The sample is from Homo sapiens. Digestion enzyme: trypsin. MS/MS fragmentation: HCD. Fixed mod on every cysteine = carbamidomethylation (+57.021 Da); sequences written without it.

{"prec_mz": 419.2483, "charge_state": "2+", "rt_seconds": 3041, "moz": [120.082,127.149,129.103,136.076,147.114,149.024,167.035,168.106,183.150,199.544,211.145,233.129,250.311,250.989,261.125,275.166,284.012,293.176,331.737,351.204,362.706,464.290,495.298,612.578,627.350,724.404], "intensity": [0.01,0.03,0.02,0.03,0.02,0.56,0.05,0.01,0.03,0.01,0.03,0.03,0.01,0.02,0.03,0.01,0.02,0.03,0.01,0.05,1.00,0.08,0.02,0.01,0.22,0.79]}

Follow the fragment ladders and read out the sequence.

Precursor record: m/z 419.2483 | charge 2+ | neutral mass 836.482 Da.

We read the y series from the C-terminus, starting from water plus a proton (19.018):
y1 147.114: +128.096 = K
y3 351.204: +204.090 = a gap that may be F + G (this step gives no order)
y4 464.290: +113.086 = L/I
y5 627.350: +163.060 = Y
y6 724.404: +97.054 = P
From the last y ion to the intact peptide (MH+): 113.09 = L/I

These steps get as far as LPYL[gap 204.090]K, leaving the gaps open. L stands for leucine or isoleucine, which have the same mass.

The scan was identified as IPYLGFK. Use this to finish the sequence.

- GF: calculated 204.090, observed 204.090
Total: 836.480 Da calculated, 836.482 Da from the precursor.

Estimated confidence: confident
Fragment ions:
* 147.114 = y(1) +K
* 351.204 = y(3) +GF
* 464.290 = y(4) +L
* 627.350 = y(5) +Y
* 724.404 = y(6) +P
* 362.706 = y(6)++
* 211.145 = b(2) +IP
* 129.103 = y(1)-H2O
* 183.150 = a(2)
* 233.129 = int. PY-CO
* 261.125 = int. PY
* 120.082 = imm F
* 136.076 = imm Y